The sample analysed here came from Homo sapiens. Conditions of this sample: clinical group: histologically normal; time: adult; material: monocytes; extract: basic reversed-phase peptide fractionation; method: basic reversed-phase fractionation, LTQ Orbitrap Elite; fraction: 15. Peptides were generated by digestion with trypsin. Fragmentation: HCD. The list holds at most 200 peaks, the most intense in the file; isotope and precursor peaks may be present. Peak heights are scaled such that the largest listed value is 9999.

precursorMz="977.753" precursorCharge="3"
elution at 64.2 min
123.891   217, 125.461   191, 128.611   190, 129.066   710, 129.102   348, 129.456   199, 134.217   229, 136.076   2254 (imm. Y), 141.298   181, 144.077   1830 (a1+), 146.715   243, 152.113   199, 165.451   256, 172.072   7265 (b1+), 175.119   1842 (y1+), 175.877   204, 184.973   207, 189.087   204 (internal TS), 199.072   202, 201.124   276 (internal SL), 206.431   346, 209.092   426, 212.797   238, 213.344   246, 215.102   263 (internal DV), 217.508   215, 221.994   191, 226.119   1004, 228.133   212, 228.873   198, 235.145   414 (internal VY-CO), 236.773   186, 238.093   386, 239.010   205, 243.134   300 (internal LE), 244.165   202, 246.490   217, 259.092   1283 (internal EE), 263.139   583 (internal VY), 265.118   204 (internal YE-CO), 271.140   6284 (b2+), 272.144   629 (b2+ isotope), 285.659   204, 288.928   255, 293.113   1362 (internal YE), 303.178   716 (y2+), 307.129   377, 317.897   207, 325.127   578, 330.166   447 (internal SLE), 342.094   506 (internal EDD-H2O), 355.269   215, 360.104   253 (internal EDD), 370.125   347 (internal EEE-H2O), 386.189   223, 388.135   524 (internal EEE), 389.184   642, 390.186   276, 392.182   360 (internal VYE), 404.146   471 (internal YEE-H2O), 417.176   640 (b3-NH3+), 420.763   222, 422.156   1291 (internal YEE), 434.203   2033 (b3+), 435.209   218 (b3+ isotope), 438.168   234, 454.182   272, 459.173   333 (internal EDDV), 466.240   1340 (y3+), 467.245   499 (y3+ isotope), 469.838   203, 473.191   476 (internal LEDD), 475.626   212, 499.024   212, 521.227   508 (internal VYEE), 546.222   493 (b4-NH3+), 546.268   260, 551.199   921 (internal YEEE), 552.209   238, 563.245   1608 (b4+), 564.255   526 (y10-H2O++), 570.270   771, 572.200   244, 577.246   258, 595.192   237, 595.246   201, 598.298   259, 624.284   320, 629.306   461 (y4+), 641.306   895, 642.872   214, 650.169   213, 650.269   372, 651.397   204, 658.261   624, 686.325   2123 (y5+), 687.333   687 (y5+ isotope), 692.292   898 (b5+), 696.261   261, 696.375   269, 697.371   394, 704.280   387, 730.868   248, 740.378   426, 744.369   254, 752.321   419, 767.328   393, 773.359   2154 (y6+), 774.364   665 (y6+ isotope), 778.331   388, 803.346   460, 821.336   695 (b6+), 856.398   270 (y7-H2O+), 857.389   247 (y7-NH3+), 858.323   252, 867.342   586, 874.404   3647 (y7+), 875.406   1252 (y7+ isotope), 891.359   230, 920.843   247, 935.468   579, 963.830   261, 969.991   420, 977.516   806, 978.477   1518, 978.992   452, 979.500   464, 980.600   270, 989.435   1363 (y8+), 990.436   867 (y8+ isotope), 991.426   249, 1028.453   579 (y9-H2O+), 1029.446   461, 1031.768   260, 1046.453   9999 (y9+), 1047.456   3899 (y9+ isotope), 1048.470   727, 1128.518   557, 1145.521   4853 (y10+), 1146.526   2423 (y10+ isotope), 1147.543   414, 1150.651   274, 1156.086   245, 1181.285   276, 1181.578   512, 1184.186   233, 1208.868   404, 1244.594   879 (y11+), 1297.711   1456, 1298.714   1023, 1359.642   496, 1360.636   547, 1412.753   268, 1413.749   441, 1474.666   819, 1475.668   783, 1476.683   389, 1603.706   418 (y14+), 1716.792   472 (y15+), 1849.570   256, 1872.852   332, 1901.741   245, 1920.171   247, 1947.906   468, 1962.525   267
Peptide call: (carb)-QVYEEEYGSSLEDDVVGDTSGYYQR (0.99)
Modified residues: carbamylation on the N-terminus
Matched intensity: 66%
Bonds covered: 19 of 24
Protein match: Annexin A5 (ANXA5, P08758)
Position in protein: 127-151
Neutral mass: 2930.237 Da
Order not fixed by the main ion series: Y7-S10, E12-D14